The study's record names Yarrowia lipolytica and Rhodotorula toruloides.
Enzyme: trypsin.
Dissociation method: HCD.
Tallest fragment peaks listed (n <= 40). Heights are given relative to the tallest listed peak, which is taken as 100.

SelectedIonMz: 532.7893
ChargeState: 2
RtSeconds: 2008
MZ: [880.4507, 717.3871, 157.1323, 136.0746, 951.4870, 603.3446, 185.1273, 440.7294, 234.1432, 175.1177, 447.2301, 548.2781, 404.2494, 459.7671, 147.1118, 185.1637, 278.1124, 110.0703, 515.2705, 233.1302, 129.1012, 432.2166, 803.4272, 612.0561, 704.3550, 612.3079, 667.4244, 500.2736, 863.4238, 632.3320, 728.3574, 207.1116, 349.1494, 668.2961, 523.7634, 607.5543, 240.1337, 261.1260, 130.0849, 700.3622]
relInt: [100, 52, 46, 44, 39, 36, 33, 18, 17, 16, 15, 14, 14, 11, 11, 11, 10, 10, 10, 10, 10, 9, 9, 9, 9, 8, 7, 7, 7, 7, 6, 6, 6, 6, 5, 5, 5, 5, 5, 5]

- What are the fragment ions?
  147.1118 -> y1 +K, 234.1432 -> y2 +S, 404.2494 -> y4 +GL, 603.3446 -> y6 +AQ, 717.3871 -> y7 +N, 880.4507 -> y8 +Y, 440.7294 -> y8^2, 951.4870 -> y9 +A, 185.1273 -> b2 +LA, 129.1012 -> y1-H2O, 130.0849 -> y1-NH3, 700.3622 -> y7-NH3, 863.4238 -> y8-NH3, 432.2166 -> y8-NH3^2, 157.1323 -> a2, 278.1124 -> internal YN, 349.1494 -> internal AYN, 136.0746 -> immonium Y

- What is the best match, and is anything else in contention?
  LAYNAQGLSK (secure)

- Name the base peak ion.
  m/z 880.4507, ion y8, the last 8 residues (YNAQGLSK), charge 1+.

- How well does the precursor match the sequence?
  Expected m/z 532.7904; deviation -2.0 ppm.

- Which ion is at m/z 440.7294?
  Ion: y8^2. m/z: 440.7294. Corresponds to the last 8 residues (YNAQGLSK), charge 2+.

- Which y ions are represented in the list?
  y1, y2, y4, y6, y7, y8 and y9.